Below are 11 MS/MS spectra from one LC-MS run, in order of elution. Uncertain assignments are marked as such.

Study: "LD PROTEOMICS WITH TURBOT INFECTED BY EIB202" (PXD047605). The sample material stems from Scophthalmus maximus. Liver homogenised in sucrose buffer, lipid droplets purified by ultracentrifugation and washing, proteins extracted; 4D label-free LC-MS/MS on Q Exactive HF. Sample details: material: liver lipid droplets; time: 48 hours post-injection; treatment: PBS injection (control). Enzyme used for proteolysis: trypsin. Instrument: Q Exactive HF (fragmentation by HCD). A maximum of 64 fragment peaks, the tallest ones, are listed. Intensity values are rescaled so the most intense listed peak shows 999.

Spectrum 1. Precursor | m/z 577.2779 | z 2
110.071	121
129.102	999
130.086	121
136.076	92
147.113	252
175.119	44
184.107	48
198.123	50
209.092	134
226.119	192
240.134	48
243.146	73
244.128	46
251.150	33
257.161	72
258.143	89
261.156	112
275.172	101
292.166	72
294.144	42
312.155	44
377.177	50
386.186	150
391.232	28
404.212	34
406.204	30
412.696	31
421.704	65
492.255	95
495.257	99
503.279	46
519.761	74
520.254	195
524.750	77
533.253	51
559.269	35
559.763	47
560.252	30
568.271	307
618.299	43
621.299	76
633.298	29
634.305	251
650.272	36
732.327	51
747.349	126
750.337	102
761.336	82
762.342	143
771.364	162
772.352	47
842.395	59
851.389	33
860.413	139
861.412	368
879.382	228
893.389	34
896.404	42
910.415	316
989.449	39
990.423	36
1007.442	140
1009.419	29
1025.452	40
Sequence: [Gln->pyro-Glu]-QSIAHTEEQK - 0.99
Backbone bonds with an ion: 7 of 9
Measured neutral mass: 1152.541 Da
Stretches of unproven order: Q1-I3
Identified fragments: 110.07 -> imm. H; 129.10 -> y1-H2O; 130.09 -> y1-NH3; 147.11 -> y1; 257.16 -> y2-H2O; 258.14 -> y2-NH3; 275.17 -> y2; 294.14 -> b3-H2O; 312.16 -> b3; 377.18 -> y6-H2O^2; 386.19 -> y6^2; 404.21 -> y3; 412.70 -> y7-H2O^2; 421.70 -> y7^2; 492.26 -> a5; 520.25 -> b5; 533.25 -> y4; 568.27 -> parent-H2O^2; 621.30 -> b6; 634.31 -> y5; 732.33 -> b7-H2O; 750.34 -> b7; 771.36 -> y6; 842.40 -> y7; 851.39 -> a8; 879.38 -> b8; 990.42 -> b9-NH3; 1007.44 -> b9

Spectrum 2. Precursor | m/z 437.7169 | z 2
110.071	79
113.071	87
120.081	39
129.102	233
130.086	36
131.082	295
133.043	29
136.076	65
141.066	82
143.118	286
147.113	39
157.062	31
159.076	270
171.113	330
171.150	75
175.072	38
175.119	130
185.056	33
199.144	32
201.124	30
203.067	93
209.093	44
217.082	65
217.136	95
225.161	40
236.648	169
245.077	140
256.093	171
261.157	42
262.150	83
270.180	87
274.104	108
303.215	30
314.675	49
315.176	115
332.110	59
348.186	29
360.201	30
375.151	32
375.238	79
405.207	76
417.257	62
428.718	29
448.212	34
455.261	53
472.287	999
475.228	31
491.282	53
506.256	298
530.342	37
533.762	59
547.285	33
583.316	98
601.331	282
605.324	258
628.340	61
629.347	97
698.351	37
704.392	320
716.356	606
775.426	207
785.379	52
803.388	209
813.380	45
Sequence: ASDEPLSR - 0.99
Backbone bonds with an ion: 7 of 7
Measured neutral mass: 873.419 Da
Stretches of unproven order: none
Identified fragments: 131.08 -> a2; 141.07 -> b2-H2O; 159.08 -> b2; 175.07 -> int(SD-CO); 175.12 -> y1; 185.06 -> int(SD-H2O); 201.12 -> int(LS); 203.07 -> int(SD); 217.08 -> int(DE-CO); 236.65 -> y4^2; 245.08 -> int(DE); 256.09 -> b3-H2O; 262.15 -> y2; 274.10 -> b3; 332.11 -> int(SDE); 375.24 -> y3; 455.26 -> y4-NH3; 472.29 -> y4; 583.32 -> y5-H2O; 601.33 -> y5; 698.35 -> y6-H2O; 716.36 -> y6; 785.38 -> y7-H2O; 803.39 -> y7
Probable second peptide in the scan: VAVVTGSNK/2 at m/z 437.75, with 147.11 -> y1; 171.11 -> b2; 261.16 -> y2; 270.18 -> b3; 348.19 -> y3; 405.21 -> y4; 506.26 -> y5; 605.32 -> y6; 704.39 -> y7; 775.43 -> y8

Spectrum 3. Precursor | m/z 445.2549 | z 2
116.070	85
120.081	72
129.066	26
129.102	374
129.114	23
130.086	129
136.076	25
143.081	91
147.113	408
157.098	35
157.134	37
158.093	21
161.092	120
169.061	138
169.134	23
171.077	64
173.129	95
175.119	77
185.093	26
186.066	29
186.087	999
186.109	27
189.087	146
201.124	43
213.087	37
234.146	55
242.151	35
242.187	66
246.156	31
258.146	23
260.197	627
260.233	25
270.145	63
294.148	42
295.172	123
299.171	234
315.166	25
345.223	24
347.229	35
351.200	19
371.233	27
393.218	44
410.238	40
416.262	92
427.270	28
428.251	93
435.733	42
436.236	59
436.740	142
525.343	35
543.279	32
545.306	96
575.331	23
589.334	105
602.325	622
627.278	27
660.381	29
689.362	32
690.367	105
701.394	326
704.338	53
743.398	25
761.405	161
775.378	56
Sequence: KADIDLSK - 0.99
Backbone bonds with an ion: 7 of 7
Measured neutral mass: 888.495 Da
Stretches of unproven order: none
Identified fragments: 129.10 -> y1-H2O; 130.09 -> y1-NH3; 147.11 -> y1; 234.15 -> y2; 315.17 -> b3; 347.23 -> y3; 410.24 -> b4-H2O; 428.25 -> b4; 436.74 -> parent-NH3^2; 543.28 -> b5; 690.37 -> y6; 743.40 -> b7; 761.41 -> y7
Probable second peptide in the scan: STVGEAVAR/2 at m/z 445.24, with 175.12 -> y1; 189.09 -> b2; 246.16 -> y2; 345.22 -> y3; 416.26 -> y4; 545.31 -> y5; 602.33 -> y6; 701.39 -> y7

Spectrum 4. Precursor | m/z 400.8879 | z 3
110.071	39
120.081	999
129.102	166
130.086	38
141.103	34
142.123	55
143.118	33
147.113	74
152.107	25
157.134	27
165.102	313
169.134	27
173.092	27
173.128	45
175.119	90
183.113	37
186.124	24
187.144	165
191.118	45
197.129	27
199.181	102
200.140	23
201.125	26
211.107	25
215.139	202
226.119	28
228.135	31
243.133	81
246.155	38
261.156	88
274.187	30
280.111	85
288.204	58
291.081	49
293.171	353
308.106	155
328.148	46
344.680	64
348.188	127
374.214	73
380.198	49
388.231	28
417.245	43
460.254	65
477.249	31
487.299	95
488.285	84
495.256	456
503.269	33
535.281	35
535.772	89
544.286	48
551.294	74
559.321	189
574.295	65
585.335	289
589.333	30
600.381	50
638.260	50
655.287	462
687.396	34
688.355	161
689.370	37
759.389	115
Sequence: LNTLAHYNVR - 0.60; INTLAHYNVR - 0.30
The sequence fits with Ile and with Leu.
Measured neutral mass: 1199.642 Da
Identified fragments, taking the likeliest candidate: 110.07 -> imm. H; 175.12 -> y1; 200.14 -> a2; 211.11 -> b2-NH3; 228.14 -> b2; 274.19 -> y2; 344.68 -> y5^2; 380.20 -> y6^2; 388.23 -> y3; 535.28 -> y9-H2O^2; 535.77 -> y9-NH3^2; 544.29 -> y9^2; 551.29 -> y4; 688.36 -> y5; 759.39 -> y6

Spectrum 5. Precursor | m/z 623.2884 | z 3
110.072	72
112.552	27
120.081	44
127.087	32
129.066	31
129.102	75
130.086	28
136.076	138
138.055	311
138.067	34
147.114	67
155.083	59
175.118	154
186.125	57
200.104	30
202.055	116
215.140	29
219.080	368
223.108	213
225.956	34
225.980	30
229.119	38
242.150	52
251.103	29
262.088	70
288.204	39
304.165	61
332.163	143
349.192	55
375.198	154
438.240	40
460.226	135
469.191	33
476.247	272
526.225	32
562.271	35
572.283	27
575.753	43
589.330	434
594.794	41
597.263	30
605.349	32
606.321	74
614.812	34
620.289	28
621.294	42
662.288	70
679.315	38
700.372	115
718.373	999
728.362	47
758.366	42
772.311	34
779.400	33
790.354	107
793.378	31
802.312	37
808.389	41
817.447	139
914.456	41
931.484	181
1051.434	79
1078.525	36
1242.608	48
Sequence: AM[Oxidation]LQSDQM[Oxidation]NVELTAER - 0.99
Backbone bonds with an ion: 13 of 15
Measured neutral mass: 1866.843 Da
Stretches of unproven order: A1-M2, S5-D6
Identified fragments: 155.08 -> b2-CH4SO; 175.12 -> y1; 215.14 -> int(LT); 219.08 -> b2; 229.12 -> int(VE); 242.15 -> int(LQ); 262.09 -> int(M[Oxidation]N); 304.17 -> y2; 332.16 -> b3; 375.20 -> y3; 460.23 -> b4; 476.25 -> y4; 589.33 -> y5; 594.79 -> y10-H2O^2; 662.29 -> b6; 700.37 -> y6-H2O; 718.37 -> y6; 790.35 -> b7; 817.45 -> y7; 914.46 -> y8-NH3; 931.48 -> y8; 1051.43 -> b9; 1078.53 -> y9

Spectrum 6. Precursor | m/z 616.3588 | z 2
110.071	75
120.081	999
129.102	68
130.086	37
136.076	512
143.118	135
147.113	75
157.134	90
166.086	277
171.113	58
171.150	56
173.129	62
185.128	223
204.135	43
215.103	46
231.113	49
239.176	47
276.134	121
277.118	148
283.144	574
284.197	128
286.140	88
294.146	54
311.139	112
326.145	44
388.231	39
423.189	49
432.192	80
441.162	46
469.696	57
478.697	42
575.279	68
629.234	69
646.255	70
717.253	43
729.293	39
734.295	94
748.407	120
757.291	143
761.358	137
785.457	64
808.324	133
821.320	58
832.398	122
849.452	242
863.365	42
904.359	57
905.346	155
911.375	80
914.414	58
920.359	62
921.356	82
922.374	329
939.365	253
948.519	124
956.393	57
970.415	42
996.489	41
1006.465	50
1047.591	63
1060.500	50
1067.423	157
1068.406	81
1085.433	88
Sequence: IAVVTGAVM[Oxidation]GIGK - 0.90
Backbone bonds with an ion: 6 of 12
Organism: Scophthalmus maximus
Measured neutral mass: 1230.703 Da
Stretches of unproven order: I1-A2, G6-I11
Identified fragments: 129.10 -> y1-H2O; 130.09 -> y1-NH3; 147.11 -> y1; 157.13 -> a2; 185.13 -> b2; 204.14 -> y2; 284.20 -> b3; 748.41 -> y8; 785.46 -> y9-CH4SO; 849.45 -> y9; 948.52 -> y10; 1047.59 -> y11
Probable second peptide in the scan: VDALAWSPESR/2 at m/z 615.81, with 215.10 -> b2; 286.14 -> b3; 575.28 -> y5; 761.36 -> y6; 832.40 -> y7

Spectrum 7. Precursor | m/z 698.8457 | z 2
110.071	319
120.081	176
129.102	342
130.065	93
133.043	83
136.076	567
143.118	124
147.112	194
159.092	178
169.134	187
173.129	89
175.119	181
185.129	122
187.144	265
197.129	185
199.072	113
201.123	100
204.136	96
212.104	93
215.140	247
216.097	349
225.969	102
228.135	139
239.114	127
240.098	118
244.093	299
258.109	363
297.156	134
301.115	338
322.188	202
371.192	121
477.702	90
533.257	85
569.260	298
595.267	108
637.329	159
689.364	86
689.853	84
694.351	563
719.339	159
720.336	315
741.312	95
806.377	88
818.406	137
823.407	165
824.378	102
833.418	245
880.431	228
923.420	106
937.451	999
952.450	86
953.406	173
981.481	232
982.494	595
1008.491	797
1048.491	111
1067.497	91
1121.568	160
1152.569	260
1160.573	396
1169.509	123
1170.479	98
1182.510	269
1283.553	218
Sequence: SSTLAGWGELYGR - 0.99
Backbone bonds with an ion: 7 of 12
Organism: Scophthalmus maximus
Measured neutral mass: 1395.677 Da
Stretches of unproven order: S1-T3, E9-G12
Identified fragments: 136.08 -> imm. Y; 159.09 -> imm. W; 175.12 -> y1; 258.11 -> b3-H2O; 371.19 -> b4-H2O; 637.33 -> y5; 694.35 -> y6; 880.43 -> y7; 937.45 -> y8; 1008.49 -> y9; 1121.57 -> y10

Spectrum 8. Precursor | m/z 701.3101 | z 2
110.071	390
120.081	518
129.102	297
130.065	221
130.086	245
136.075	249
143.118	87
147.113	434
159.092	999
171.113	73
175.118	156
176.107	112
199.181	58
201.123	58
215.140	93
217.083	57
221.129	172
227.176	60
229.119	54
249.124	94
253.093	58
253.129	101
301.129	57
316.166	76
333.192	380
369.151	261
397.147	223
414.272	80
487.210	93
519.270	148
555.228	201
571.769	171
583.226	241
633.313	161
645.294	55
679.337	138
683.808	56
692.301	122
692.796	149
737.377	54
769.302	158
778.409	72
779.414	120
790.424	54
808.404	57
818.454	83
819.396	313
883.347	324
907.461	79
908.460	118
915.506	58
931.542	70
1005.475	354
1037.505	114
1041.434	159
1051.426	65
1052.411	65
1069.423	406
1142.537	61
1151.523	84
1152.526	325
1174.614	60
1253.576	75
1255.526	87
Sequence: GSDHWWNWWK - 0.99
Backbone bonds with an ion: 7 of 9
Measured neutral mass: 1400.606 Da
Stretches of unproven order: G1-D3
Identified fragments: 110.07 -> imm. H; 129.10 -> y1-H2O; 130.09 -> y1-NH3; 147.11 -> y1; 159.09 -> imm. W; 253.09 -> int(DH); 301.13 -> int(WN); 316.17 -> y2-NH3; 333.19 -> y2; 369.15 -> a4; 397.15 -> b4; 487.21 -> int(WWN); 519.27 -> y3; 555.23 -> a5; 571.77 -> y7^2; 583.23 -> b5; 633.31 -> y4; 692.30 -> parent-H2O^2; 692.80 -> parent-NH3^2; 769.30 -> b6; 819.40 -> y5; 883.35 -> b7; 1005.48 -> y6; 1041.43 -> a8; 1051.43 -> b8-H2O; 1052.41 -> b8-NH3; 1069.42 -> b8; 1142.54 -> y7

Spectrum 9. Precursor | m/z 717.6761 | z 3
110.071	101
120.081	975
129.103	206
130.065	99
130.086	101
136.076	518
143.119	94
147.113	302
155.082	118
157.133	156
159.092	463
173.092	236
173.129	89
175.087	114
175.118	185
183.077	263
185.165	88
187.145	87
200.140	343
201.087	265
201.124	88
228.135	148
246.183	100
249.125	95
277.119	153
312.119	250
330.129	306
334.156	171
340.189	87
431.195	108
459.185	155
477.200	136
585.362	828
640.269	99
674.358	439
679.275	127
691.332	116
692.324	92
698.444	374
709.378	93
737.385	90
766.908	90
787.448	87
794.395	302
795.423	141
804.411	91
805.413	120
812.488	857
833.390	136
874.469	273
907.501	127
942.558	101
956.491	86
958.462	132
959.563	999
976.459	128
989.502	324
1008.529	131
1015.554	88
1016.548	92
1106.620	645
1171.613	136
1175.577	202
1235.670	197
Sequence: FWETDPSIWDSINNTGLR - 0.99
Backbone bonds with an ion: 9 of 17
Measured neutral mass: 2150.006 Da
Stretches of unproven order: F1-W2, E3-T4, P6-I8, N13-L17
Identified fragments: 120.08 -> imm. F; 159.09 -> imm. W; 175.12 -> y1; 334.16 -> b2; 674.36 -> y6; 679.28 -> b5; 787.45 -> y7; 794.40 -> y14^2; 874.47 -> y8; 976.46 -> b8; 989.50 -> y9; 1175.58 -> y10
Probable second peptide in the scan: EAEFFNLPELVK/2 at m/z 718.38, with 147.11 -> y1; 201.09 -> b2; 246.18 -> y2; 330.13 -> b3; 477.20 -> b4; 585.36 -> y5; 698.44 -> y6; 812.49 -> y7; 959.56 -> y8; 1106.62 -> y9; 1235.67 -> y10

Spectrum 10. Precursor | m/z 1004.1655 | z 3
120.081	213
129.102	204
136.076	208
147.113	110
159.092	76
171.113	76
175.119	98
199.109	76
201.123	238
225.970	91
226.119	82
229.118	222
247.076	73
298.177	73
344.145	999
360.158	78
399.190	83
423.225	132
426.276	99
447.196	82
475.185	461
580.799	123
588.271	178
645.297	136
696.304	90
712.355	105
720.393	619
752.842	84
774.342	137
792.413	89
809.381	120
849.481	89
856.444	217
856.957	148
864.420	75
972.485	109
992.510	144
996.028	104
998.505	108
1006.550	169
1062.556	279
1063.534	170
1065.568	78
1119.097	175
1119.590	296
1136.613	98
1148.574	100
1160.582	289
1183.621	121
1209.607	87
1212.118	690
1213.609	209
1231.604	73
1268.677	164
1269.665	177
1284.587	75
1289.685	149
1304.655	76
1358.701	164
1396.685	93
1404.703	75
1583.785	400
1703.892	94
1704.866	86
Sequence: DIDMLGELDPSIKPQPTPEVDPTVFEK - 0.90
Backbone bonds with an ion: 15 of 26
Measured neutral mass: 3009.475 Da
Stretches of unproven order: D1-I2, D9-I12, P14-Q15, P16-T17, E19-D21, P22-V24, F25-E26
Identified fragments: 120.08 -> imm. F; 129.10 -> y1-H2O; 147.11 -> y1; 171.11 -> int(LG); 199.11 -> int(PT); 201.12 -> a2; 226.12 -> int(PQ); 229.12 -> b2; 247.08 -> int(DM); 298.18 -> int(PSI); 344.15 -> b3; 360.16 -> int(IDM); 423.23 -> y3; 426.28 -> int(PSIK); 447.20 -> a4; 475.19 -> b4; 580.80 -> y10^2; 588.27 -> b5; 645.30 -> b6; 720.39 -> y6; 774.34 -> b7; 792.41 -> y14^2; 856.44 -> y15^2; 996.03 -> y18-H2O^2; 998.51 -> parent-NH3^3; 1062.56 -> y19^2; 1063.53 -> y9; 1119.10 -> y20^2; 1119.59 -> y20^2 13C; 1160.58 -> y10; 1183.62 -> y21^2; 1212.12 -> y22^2; 1268.68 -> y23^2; 1358.70 -> y12; 1583.79 -> y14

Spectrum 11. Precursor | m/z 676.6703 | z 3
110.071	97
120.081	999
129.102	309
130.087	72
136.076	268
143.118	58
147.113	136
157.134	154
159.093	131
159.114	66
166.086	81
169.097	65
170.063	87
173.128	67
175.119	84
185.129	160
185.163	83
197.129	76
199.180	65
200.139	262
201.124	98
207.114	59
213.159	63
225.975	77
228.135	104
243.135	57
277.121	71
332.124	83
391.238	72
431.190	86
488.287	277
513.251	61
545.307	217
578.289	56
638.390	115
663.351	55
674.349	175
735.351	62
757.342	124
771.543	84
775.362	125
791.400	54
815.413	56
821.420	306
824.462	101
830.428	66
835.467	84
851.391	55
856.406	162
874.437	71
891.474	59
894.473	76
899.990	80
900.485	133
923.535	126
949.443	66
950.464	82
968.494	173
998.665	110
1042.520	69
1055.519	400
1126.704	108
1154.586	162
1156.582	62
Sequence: LATASDDTVVSFFEGPPFK - 0.99
Backbone bonds with an ion: 10 of 18
Measured neutral mass: 2026.989 Da
Stretches of unproven order: L1-A2, T3-V9, P17-F18
Identified fragments: 120.08 -> imm. F; 129.10 -> y1-H2O; 130.09 -> y1-NH3; 147.11 -> y1; 157.13 -> a2; 173.13 -> int(TV-CO); 185.13 -> b2; 201.12 -> int(TV); 277.12 -> int(FE); 391.24 -> y3; 431.19 -> int(FEGP); 488.29 -> y4; 545.31 -> y5; 674.35 -> y6; 757.34 -> b8-H2O; 821.42 -> y7; 856.41 -> b9-H2O; 949.44 -> y18-NH3^2; 950.46 -> y8-H2O; 968.49 -> y8; 1042.52 -> b11-H2O; 1055.52 -> y9; 1154.59 -> y10